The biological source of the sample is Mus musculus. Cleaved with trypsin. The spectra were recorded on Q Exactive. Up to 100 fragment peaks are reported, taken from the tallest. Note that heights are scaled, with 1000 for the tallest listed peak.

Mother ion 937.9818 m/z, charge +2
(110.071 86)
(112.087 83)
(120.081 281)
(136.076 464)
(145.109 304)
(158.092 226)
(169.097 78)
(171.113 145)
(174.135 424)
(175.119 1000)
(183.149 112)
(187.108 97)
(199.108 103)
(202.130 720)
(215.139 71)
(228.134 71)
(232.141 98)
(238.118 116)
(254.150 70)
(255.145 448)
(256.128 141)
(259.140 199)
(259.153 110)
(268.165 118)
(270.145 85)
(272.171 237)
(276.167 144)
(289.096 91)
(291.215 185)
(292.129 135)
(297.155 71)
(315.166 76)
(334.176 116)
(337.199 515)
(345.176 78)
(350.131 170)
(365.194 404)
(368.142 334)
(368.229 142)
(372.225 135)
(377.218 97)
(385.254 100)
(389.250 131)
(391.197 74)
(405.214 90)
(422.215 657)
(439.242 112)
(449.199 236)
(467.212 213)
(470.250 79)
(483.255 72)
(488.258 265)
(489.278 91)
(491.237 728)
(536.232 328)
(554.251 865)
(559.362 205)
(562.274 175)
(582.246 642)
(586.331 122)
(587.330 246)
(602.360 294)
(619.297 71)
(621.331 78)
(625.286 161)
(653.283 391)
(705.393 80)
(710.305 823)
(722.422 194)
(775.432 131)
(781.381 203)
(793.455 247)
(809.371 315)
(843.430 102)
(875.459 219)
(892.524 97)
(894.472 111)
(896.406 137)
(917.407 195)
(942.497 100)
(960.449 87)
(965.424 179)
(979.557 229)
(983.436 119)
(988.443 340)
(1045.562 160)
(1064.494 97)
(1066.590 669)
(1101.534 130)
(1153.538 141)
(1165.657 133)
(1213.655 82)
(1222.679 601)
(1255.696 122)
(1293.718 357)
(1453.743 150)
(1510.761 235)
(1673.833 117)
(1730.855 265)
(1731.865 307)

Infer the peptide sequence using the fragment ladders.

A neutral mass of 1873.949 Da follows from the precursor at m/z 937.9818 with charge 2+.

From the C-terminus, the y series, with water plus one proton (19.018) as its origin:
y1 175.119: +156.101 = R
y2 276.167: +101.048 = T
y3 389.250: +113.083 = L/I
y? 722.422: +333.172 = residues left unassigned
y? 793.455: +71.033 = A
y? 892.524: +99.069 = V
y? 979.557: +87.033 = S
y? 1066.590: +87.033 = S
y? 1165.657: +99.067 = V
y? 1222.679: +57.022 = G
y? 1293.718: +71.039 = A
y? 1453.743: +160.025 = C(+57.02)
y? 1510.761: +57.018 = G
y? 1673.833: +163.072 = Y
Whole peptide (MH+) minus the last y ion: 201.12 = G with the terminal +144.10

We read the b series from the N-terminus, starting from a proton (1.007):
b1 202.130: +201.123 = G with the terminal +144.10
b2 365.194: +163.064 = Y
b3 422.215: +57.021 = G
b4 582.246: +160.031 = C(+57.02)
b5 653.283: +71.037 = A
b6 710.305: +57.022 = G
b7 809.371: +99.066 = V
b8 896.406: +87.035 = S
b9 983.436: +87.030 = S
b11 1153.538: +170.102 = a gap that fits A + V, or G + L/I (order open)

Putting the steps together: [iTRAQ4plex]-GYGC[Carbamidomethyl]AGVSSVA[333.172]LTR. This is not a full sequence. L = Leu or Ile.

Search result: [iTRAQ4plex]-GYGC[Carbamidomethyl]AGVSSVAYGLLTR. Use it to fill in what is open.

333.172 = YGL (calculated 333.169)
Total: 1873.948 Da calculated, 1873.949 Da from the precursor.

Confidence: firm, 99%
Peak identities:
ion	m/z
immonium R-NH3	112.087
immonium Y	136.076
cleaved tag	145.109
y1-NH3	158.092
int(VS-H2O)	169.097
int(VA)	171.113
a1	174.135
y1	175.119
int(VS)	187.108
b1	202.130
int(LT)	215.139
int(AGV)	228.134
y2-NH3	259.140
y2	276.167
int(GC[Carbamidomethyl]A)	289.096
int(AYG)	292.129
int(AGVS)	315.166
int(VAY)	334.176
a2	337.199
int(SSVA)	345.176
b2	365.194
y3-NH3	372.225
y3	389.250
int(VAYG)	391.197
int(AYGL)	405.214
b3	422.215
a4	554.251
b4	582.246
a5	625.286
b5	653.283
y6-NH3	705.393
b6	710.305
y6	722.422
a7	781.381
y7	793.455
b7	809.371
y8	892.524
b8	896.406
b9-H2O	965.424
y9	979.557
b9	983.436
b10-H2O	1064.494
y10	1066.590
b11	1153.538
y11	1165.657
y12	1222.679
y13	1293.718
y14	1453.743
y15	1510.761
y16	1673.833